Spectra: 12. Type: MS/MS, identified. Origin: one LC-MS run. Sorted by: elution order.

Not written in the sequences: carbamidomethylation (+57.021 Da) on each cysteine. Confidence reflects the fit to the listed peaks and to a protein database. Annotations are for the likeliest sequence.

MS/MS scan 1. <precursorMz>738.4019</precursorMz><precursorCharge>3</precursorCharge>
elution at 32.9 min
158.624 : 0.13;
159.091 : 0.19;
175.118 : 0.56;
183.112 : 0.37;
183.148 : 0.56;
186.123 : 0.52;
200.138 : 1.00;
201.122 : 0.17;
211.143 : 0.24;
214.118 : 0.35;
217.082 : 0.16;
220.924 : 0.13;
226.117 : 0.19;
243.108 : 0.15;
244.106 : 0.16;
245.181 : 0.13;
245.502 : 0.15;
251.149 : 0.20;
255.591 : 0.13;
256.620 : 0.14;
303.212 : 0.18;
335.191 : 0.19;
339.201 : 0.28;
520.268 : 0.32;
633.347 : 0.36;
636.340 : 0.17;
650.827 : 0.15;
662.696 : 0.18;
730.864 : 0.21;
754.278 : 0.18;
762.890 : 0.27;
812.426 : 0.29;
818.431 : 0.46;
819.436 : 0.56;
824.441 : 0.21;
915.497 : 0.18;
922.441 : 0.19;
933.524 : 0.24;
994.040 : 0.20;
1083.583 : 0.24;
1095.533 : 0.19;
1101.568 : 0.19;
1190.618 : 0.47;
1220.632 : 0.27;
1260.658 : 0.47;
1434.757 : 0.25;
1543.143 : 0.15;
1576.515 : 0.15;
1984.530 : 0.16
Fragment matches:
a2	200.14
y6	633.35
y5	520.27
PLQ internal	339.20
y11	1220.63
y13	1434.76
y10	1083.58
y15++	824.44
y3-H2O++	159.09
y3	335.19
y18+++	662.70
Proposed sequence: NLPLQNVTLHAELHIGQSTK (prob. 0.90)
Mods: none
Share of listed intensity explained: 27%
Backbone bonds with an ion: 8 of 19
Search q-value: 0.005
Measured neutral mass: 2212.184 Da

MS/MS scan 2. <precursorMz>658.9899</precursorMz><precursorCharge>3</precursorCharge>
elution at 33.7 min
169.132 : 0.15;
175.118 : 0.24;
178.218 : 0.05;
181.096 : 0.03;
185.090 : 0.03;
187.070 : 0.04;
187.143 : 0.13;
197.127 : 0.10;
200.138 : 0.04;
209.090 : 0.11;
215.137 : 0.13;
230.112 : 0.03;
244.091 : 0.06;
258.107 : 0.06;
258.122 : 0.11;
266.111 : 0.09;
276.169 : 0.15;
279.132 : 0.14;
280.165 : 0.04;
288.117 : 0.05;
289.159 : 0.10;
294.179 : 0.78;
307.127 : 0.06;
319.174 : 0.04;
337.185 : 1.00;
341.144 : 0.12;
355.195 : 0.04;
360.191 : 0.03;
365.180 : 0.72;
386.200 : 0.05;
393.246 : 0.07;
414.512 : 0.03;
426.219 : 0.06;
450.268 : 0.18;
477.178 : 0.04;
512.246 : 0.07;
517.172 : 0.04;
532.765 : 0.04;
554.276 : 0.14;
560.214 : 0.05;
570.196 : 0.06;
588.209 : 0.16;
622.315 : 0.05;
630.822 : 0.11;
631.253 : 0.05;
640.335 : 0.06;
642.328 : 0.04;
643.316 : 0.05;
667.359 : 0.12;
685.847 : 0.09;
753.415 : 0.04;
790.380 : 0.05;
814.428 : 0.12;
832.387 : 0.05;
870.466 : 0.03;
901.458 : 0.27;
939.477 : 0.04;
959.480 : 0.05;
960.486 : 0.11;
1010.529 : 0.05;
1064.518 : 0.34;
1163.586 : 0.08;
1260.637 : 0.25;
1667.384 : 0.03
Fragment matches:
y8	1064.52
y7	901.46
y10	1260.64
y1	175.12
y4	554.28
b4-H2O	341.14
y6	814.43
y5	667.36
y10++	630.82
y2	289.16
y11-H2O++	685.85
y9	1163.59
b3	258.11
y3	426.22
GET internal	288.12
y10-NH3++	622.32
y8++	532.77
PVY internal	360.19
a3	230.11
Proposed sequence: AGETIDQPVYSFIQHNR (prob. 0.99)
Mods: none
Share of listed intensity explained: 30%
Backbone bonds with an ion: 11 of 16
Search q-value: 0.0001
Measured neutral mass: 1973.948 Da

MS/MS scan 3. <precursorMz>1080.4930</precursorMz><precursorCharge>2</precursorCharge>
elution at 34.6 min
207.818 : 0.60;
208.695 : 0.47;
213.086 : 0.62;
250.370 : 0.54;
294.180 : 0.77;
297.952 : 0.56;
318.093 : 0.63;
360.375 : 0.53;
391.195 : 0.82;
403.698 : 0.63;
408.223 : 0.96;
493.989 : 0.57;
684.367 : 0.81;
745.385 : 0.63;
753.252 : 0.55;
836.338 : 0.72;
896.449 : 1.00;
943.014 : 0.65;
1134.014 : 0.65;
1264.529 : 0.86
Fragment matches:
y7	896.45
y3	408.22
b11	1264.53
y3-NH3	391.20
y5	684.37
y2	294.18
b7	836.34
SDD internal	318.09
PD internal	213.09
Proposed sequence: KSDDFQDSNLNPDYLNFK (prob. 0.90)
Mods: none
Share of listed intensity explained: 53%
Backbone bonds with an ion: 5 of 17
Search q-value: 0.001
Measured neutral mass: 2158.971 Da

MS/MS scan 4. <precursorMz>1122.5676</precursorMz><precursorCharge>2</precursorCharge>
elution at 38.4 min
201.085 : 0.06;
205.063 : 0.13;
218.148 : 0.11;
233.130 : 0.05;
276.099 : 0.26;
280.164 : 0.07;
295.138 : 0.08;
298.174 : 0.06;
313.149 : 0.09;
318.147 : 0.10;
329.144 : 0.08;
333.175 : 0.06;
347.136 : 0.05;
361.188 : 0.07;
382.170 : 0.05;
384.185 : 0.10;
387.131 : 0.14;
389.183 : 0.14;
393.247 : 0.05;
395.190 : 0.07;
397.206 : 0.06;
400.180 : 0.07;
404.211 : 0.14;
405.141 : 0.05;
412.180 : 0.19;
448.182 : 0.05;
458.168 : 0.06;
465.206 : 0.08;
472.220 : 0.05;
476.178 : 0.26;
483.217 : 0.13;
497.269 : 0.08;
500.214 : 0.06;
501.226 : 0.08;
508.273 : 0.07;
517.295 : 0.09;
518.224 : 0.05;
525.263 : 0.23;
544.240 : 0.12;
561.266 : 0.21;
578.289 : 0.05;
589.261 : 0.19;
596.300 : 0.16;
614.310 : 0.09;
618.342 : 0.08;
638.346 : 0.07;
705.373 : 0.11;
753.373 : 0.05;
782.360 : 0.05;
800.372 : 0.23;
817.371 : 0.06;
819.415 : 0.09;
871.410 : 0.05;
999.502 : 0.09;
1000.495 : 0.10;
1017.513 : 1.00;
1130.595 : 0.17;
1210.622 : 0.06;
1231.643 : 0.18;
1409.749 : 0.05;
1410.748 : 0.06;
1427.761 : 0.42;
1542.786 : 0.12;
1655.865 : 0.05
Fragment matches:
y10	1017.51
y14	1427.76
b5	476.18
AGM[+15.9949] internal	276.10
b6-CH4SO	525.26
a6	561.27
b6	589.26
b5-CH4SO	412.18
y12	1231.64
y11	1130.60
AGM[+15.9949]I internal	389.18
y4	404.21
GM[+15.9949] internal	205.06
y15	1542.79
y7	705.37
y2	218.15
y10-NH3	1000.50
GM[+15.9949]I internal	318.15
y10-H2O	999.50
y5	517.30
y8	819.42
PTN internal	313.15
PTNSTI internal	614.31
PTNST internal	501.23
y6	618.34
PTN-H2O internal	295.14
b4	329.14
PTNS internal	400.18
b7-CH4SO	638.35
PVT-H2O internal	280.16
b5-H2O	458.17
y14-NH3	1410.75
PVT internal	298.17
b8	817.37
y3	333.18
b2	201.09
a5	448.18
b8-CH4SO	753.37
y16	1655.87
EAGM[+15.9949] internal	405.14
y14-H2O	1409.75
Proposed sequence: AEAGM[+15.9949]IIDPVTLPTNSTIADAK (prob. 0.99)
Mods: oxidation on M5
Share of listed intensity explained: 75%
Backbone bonds with an ion: 16 of 21
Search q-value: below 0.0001
Measured neutral mass: 2243.121 Da

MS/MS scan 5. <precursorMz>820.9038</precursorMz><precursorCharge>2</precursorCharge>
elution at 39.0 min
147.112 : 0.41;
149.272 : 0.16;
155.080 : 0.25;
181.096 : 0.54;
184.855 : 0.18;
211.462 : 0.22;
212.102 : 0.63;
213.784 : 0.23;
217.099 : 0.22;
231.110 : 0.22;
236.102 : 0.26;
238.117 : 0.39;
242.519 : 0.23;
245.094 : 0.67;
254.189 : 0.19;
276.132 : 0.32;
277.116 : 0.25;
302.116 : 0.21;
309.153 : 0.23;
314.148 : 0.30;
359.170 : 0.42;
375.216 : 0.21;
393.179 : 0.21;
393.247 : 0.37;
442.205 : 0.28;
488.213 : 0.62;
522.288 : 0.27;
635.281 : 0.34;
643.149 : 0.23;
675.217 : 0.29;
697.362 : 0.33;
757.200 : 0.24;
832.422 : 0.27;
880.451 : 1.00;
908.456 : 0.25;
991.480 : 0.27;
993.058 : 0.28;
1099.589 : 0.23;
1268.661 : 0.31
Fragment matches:
y7	880.45
b2	245.09
PNFE internal	488.21
b2-CH4SO	181.10
PNF internal	359.17
y1	147.11
b3-CH4SO	238.12
y3	393.25
PNFEF internal	635.28
b7-CH4SO	697.36
GAF internal	276.13
y10	1268.66
y8-NH3	991.48
y4	522.29
b9-CH4SO	908.46
b4-CH4SO	309.15
a2	217.10
b3	302.12
Proposed sequence: M[+15.9949]PGAFIQPNFEFVK (prob. 0.99)
Mods: oxidation on M1
Share of listed intensity explained: 57%
Backbone bonds with an ion: 7 of 13
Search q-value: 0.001
Measured neutral mass: 1639.793 Da

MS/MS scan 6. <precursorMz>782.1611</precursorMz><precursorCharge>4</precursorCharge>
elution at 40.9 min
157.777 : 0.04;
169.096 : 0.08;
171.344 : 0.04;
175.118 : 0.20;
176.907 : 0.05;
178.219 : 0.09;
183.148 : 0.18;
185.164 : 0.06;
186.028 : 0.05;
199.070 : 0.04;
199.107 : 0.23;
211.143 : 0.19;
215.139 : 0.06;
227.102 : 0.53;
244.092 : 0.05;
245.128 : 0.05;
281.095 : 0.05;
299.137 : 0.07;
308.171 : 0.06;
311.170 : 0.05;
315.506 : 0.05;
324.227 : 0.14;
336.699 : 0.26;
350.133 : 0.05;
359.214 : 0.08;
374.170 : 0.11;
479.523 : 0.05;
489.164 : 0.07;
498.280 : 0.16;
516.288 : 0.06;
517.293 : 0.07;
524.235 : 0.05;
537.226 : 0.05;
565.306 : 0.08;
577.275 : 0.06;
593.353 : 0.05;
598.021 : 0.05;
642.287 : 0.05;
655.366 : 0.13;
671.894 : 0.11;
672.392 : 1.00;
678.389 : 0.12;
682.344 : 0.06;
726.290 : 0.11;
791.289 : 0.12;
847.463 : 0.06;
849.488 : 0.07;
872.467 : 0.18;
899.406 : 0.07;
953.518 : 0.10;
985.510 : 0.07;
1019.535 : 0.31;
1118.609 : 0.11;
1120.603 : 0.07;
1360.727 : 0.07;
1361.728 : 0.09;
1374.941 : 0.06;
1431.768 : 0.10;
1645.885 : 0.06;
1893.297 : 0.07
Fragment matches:
y9	1019.54
b2-NH3	199.11
y1	175.12
y8	872.47
y6	678.39
y13	1431.77
y12 iso1	1361.73
y5	565.31
y12	1360.73
b8	849.49
GIH internal	308.17
Proposed sequence: SKGIHVINTPASSSESVAELVFGHLFSGVR (prob. 0.90)
Mods: none
Share of listed intensity explained: 22%
Backbone bonds with an ion: 8 of 29
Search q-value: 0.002
Measured neutral mass: 3124.615 Da

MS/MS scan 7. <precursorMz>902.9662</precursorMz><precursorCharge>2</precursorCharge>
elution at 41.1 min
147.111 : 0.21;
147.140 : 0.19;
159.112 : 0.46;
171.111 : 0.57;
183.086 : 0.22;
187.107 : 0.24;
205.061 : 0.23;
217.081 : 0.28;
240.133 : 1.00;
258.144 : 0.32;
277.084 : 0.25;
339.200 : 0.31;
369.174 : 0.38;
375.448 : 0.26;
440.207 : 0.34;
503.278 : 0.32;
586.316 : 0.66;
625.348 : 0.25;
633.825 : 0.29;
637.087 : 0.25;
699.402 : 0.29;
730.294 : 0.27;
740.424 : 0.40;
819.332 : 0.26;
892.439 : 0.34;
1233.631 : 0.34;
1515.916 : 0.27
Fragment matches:
b3-H2O	240.13
y5-CH4SO	586.32
b2	171.11
y7	892.44
y10	1233.63
b3	258.14
y4	503.28
b4-H2O	339.20
y6-CH4SO	699.40
y1	147.11
Proposed sequence: GISVQSELVEIM[+15.9949]ENIK (prob. 0.90)
Mods: oxidation on M12
Share of listed intensity explained: 47%
Backbone bonds with an ion: 6 of 15
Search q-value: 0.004
Measured neutral mass: 1803.918 Da

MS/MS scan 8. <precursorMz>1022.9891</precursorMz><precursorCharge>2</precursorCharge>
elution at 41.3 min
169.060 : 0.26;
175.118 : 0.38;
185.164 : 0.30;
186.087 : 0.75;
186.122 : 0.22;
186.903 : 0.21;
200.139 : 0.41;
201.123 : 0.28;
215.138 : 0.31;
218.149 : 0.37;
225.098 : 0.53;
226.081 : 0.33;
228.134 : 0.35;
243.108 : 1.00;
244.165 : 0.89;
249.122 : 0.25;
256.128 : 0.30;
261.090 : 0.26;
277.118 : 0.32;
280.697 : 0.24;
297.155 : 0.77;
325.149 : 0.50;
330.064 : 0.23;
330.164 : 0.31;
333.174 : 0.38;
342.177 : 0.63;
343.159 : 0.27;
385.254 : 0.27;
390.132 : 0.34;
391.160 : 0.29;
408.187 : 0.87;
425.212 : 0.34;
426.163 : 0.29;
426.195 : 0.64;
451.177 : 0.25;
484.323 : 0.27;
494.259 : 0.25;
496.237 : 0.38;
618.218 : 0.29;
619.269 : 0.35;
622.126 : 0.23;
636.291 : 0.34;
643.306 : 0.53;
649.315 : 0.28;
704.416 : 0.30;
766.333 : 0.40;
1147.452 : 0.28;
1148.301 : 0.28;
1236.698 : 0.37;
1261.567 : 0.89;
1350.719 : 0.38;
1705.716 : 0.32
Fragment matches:
b2	243.11
y11	1261.57
b4-NH3	426.20
b3	342.18
y5	643.31
b2-H2O	225.10
b3-NH3	325.15
y2-H2O	200.14
y4	496.24
y3	333.17
y2	218.15
PASSFE internal	619.27
b4-H2O	425.21
b2-NH3	226.08
TID internal	330.16
PAS internal	256.13
FYD internal	426.16
y2-NH3	201.12
PASS internal	343.16
SSFE internal	451.18
Proposed sequence: QNVTIDLPASSFEFYDAK (prob. 0.90)
Mods: none
Share of listed intensity explained: 44%
Backbone bonds with an ion: 7 of 17
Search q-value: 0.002
Measured neutral mass: 2043.964 Da

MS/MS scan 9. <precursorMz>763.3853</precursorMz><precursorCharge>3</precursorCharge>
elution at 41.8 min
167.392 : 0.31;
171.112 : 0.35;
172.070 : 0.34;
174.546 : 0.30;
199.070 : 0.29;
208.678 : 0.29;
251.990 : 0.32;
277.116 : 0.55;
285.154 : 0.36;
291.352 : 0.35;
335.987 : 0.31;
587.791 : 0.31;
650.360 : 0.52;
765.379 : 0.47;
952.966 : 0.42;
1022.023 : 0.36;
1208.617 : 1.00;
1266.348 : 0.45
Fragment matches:
y11	1208.62
FE internal	277.12
y6	650.36
y7	765.38
y17++	952.97
b3	285.15
b2	171.11
GN internal	172.07
Proposed sequence: LGNVSAFEYVSEKVDGALSFR (prob. 0.90)
Mods: none
Share of listed intensity explained: 55%
Backbone bonds with an ion: 6 of 20
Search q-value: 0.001
Measured neutral mass: 2287.134 Da

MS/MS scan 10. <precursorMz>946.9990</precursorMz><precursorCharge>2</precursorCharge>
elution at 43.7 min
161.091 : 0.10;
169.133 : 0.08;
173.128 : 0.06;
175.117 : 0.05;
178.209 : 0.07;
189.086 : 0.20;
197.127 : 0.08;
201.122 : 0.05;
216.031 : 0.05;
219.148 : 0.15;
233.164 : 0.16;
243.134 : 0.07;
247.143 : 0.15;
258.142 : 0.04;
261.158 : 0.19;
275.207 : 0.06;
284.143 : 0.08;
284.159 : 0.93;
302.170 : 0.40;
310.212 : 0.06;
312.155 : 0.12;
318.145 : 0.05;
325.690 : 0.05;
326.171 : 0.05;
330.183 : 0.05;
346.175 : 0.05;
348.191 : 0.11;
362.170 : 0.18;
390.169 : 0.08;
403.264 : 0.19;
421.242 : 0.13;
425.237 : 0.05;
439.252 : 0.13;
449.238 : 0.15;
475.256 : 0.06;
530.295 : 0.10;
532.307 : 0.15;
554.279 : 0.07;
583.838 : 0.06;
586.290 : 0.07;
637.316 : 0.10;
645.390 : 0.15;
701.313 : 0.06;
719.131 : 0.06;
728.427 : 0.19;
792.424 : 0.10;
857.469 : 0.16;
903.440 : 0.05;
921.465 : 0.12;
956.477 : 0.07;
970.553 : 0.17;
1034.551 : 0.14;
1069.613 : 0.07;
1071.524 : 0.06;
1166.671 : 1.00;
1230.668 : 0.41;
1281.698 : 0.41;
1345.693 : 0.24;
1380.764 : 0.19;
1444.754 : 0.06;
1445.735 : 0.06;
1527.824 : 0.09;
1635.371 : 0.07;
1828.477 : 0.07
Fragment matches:
y11-CH4SO	1166.67
b3-H2O	284.16
y11	1230.67
y12-CH4SO	1281.70
b3	302.17
y12	1345.69
b2	189.09
y7-CH4SO	728.43
y4	403.26
y13-CH4SO	1380.76
FVD internal	362.17
y9-CH4SO	970.55
y8-CH4SO	857.47
y5	532.31
b4	449.24
y6	645.39
y9	1034.55
a4	421.24
PVLE internal	439.25
VDP internal	312.16
y8	921.47
SIF internal	348.19
a2	161.09
b5-H2O	530.30
y7	792.42
LEM[+15.9949] internal	390.17
PVLEM[+15.9949] internal	586.29
y10-CH4SO	1069.61
PVL internal	310.21
y2	275.21
y13	1444.75
IFVD internal	475.26
DPVL internal	425.24
SIF-H2O internal	330.18
Proposed sequence: TSIFVDPVLEM[+15.9949]IEGAKK (prob. 0.99)
Mods: oxidation on M11
Share of listed intensity explained: 75%
Backbone bonds with an ion: 12 of 16
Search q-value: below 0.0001
Measured neutral mass: 1891.983 Da

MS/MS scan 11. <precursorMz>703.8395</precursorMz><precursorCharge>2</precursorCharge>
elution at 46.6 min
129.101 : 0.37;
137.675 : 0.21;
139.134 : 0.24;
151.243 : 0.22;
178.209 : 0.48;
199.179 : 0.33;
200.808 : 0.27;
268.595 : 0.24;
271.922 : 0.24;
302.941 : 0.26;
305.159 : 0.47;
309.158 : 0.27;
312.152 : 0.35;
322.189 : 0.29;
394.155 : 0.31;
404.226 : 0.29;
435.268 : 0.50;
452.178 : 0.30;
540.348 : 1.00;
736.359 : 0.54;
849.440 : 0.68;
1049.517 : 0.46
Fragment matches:
y7	849.44
y6	736.36
y3	435.27
y2-NH3	305.16
y9	1049.52
y2	322.19
Proposed sequence: EDLEALGEDIFR (prob. 0.90)
Mods: none
Share of listed intensity explained: 35%
Backbone bonds with an ion: 5 of 11
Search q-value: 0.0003
Measured neutral mass: 1405.664 Da

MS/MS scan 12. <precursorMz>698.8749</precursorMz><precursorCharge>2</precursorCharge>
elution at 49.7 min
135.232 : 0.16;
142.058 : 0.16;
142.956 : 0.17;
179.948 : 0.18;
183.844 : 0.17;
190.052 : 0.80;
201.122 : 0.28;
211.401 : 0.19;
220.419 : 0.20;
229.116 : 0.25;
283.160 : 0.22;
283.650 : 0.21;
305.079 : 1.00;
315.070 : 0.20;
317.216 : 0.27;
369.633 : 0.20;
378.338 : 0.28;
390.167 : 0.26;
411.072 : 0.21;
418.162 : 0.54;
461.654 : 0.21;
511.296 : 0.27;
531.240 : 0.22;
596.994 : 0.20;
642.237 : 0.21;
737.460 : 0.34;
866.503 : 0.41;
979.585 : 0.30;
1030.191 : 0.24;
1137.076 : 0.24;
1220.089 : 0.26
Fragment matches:
b2	305.08
b1	190.05
b3	418.16
y8	866.50
y7	737.46
y9	979.59
DI-CO internal	201.12
y5	511.30
y3	317.22
a3	390.17
DI internal	229.12
b4	531.24
Proposed sequence: [+42.0106]-M[+15.9949]DILELLGHIGK (prob. 0.99)
Mods: acetylation on the N-terminus and oxidation on M1
Share of listed intensity explained: 56%
Backbone bonds with an ion: 7 of 11
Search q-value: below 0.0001
Measured neutral mass: 1395.735 Da

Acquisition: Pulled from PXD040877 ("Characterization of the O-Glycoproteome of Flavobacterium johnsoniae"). The analysed material came from Flavobacterium johnsoniae UW101. Sample conditions: strain: UW101; material: soluble fraction; extract: SDS-PAGE gel bands, trypsin digest. For digestion, trypsin was used. Measured on Orbitrap Fusion Lumos.